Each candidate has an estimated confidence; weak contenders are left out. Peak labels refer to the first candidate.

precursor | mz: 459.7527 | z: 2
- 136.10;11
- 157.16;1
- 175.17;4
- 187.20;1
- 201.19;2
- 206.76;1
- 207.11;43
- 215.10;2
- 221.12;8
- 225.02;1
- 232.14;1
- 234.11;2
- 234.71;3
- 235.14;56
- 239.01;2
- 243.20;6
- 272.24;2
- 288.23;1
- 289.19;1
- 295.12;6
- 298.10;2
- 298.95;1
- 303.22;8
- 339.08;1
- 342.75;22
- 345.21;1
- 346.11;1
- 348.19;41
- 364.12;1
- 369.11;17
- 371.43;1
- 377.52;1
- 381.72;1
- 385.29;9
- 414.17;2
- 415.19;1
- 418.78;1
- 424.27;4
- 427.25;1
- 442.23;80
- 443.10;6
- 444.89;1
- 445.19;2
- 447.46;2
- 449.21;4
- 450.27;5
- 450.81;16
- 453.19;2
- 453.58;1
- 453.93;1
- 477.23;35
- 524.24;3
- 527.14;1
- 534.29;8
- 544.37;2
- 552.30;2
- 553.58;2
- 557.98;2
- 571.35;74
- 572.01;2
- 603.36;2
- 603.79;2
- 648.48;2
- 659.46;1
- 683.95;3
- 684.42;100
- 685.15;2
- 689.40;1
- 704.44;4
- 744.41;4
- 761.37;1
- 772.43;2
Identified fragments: 684.42: y6 | 442.23: y4 | 571.35: y5 | 235.14: b2 | 207.11: a2 | 348.19: b3 | 477.23: b4 | 342.75: y6^2 | 450.81: precursor-H2O^2 | 136.10: imm Y | 385.29: y3 | 534.29: b5 | 443.10: y4 isotope | 744.41: b7 | 175.17: y1 | 449.21: a4 | 603.36: a6
Likeliest peptide: AYLEGPLR (confidence 0.99)
Modified residues: none
Chemical formula: C42H67N11O12
Calculated monoisotopic mass: 917.4971 Da
Error: -6.8 ppm
Intensity explained: 79%
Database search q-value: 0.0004
Source protein: Glutathione transferase (AB1Y20_009897, A0AB34K1Q1)
Residues: 234-241
Observed mass: 917.491 Da
Order not fixed by the main ion series: A1-Y2, P6-L7

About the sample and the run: Sample origin: Prymnesium parvum. Sample conditions: strain: 12B1; material: lyophilized cell pellet; extract: tryptic peptides (urea/SDS lysate). Peptides were generated by digestion with trypsin. Note that the data were acquired on Orbitrap Fusion with CID fragmentation. Fragment m/z values are accurate only to about 0.5.